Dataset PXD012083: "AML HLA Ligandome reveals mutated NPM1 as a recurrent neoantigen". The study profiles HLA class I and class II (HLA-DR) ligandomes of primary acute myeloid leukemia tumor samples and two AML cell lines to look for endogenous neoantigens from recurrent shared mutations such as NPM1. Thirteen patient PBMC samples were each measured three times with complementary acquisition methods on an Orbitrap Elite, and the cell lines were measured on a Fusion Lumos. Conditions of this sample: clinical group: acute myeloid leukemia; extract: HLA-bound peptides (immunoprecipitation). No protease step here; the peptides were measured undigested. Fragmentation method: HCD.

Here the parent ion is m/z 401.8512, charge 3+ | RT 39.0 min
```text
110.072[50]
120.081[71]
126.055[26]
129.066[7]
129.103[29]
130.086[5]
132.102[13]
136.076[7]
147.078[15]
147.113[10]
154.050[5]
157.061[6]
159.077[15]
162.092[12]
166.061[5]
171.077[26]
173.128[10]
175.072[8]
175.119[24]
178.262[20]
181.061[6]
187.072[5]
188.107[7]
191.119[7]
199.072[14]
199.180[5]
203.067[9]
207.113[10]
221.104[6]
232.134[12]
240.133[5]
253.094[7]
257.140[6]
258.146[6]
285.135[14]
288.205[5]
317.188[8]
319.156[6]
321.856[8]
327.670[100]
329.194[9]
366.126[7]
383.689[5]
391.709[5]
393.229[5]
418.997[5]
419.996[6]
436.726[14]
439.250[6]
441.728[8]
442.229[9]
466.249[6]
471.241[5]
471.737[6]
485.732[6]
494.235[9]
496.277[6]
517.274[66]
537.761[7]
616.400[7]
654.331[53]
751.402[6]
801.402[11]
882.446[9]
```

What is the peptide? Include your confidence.
1. ESDAFHDNLR: 99%

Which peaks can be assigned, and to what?
  110.07 immonium H
  120.08 immonium F
  159.08 internal DA-CO
  175.07 internal SD-CO
  175.12 y1
  187.07 internal DA
  199.07 b2-H2O
  203.07 internal SD
  253.09 internal HD
  257.14 internal FH-CO
  285.14 internal FH
  288.21 y2
  319.16 y5-NH3^2
  327.67 y5^2
  436.73 y7^2
  494.24 y8^2
  517.27 y4
  537.76 y9^2
  654.33 y5
  801.40 y6

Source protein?
Serglycin (SRGN, P10124), residues 125 to 134.

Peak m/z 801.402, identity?
m/z 801.402, ion y6, the last 6 residues (FHDNLR), charge 1+.

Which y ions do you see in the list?
y1, y2, y4, y5, y6, y7, y8 and y9.